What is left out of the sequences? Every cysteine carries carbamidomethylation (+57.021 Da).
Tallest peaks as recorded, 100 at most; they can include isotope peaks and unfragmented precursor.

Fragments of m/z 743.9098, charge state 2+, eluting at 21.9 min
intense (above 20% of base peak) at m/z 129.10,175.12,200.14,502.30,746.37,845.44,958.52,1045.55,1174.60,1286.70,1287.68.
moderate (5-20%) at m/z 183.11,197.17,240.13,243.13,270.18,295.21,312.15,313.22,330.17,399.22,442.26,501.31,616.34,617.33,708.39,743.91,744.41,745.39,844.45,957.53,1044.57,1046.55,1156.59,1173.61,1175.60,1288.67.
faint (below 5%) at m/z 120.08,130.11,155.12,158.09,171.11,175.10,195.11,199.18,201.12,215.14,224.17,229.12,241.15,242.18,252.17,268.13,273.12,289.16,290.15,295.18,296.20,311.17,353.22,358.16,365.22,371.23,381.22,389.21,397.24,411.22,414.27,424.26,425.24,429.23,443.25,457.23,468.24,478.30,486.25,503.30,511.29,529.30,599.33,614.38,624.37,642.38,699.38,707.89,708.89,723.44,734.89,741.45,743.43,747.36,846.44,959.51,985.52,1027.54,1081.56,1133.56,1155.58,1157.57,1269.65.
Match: AKLESLVEDLVN(deam)R (0.99)
Modified residues: deamidation on N12
Molecular formula: C64H111N17O23
Precursor mass error: +0.8 ppm
Share of listed intensity explained: 66%
Protein: Chaperone protein DnaK (dnaK, P0A6Z0)
Taxon: Escherichia coli
Measured neutral mass: 1485.805 Da
Residues whose order the peaks leave open: none
Annotation:
175.12: y1
290.15: y2
389.21: y3
502.30: y4
617.33: y5
746.37: y6
845.44: y7
958.52: y8
1045.55: y9
1174.60: y10
1287.68: y11
708.39: y12(2+)
200.14: b2
313.22: b3
442.26: b4
529.30: b5
642.38: b6
741.45: b7
371.23: b7(2+)
985.52: b9
158.09: y1-NH3
273.12: y2-NH3
1027.54: y9-H2O
1156.59: y10-H2O
1157.57: y10-NH3
699.38: y12-H2O(2+)
183.11: b2-NH3
295.21: b3-H2O
296.20: b3-NH3
424.26: b4-H2O
425.24: b4-NH3
511.29: b5-H2O
624.37: b6-H2O
723.44: b7-H2O
414.27: a4
614.38: a6
957.53: a9
743.91: precursor(2+)
201.12: internal-SL
215.14: internal-LE-CO
229.12: internal-VE
242.18: internal-KL
243.13: internal-LE
312.15: internal-LES-H2O
330.17: internal-LES
358.16: internal-EDL
429.23: internal-ESLV
443.25: internal-LESL
457.23: internal-LVED
503.30: y4 13C
708.89: y12(2+) 13C
744.41: precursor(2+) 13C
846.44: y7 13C
1046.55: y9 13C
1175.60: y10 13C
1288.67: y11 13C

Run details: The specimen is from Escherichia coli. Recorded for this sample: strain: JW0336 (Keio collection, lacI deletion); material: affinity-purified Pdu microcompartments; treatment: L-arabinose induction; dose: 0.4% L-arabinose; time: 1 h induction; medium: M9 minimal medium with 0.2% glucose; extract: SDS-PAGE gel band tryptic digest; method: nanoLC C18, solariX XR FT-ICR, HCD MS/MS. Proteins were cut into peptides with trypsin. MS/MS fragmentation: HCD.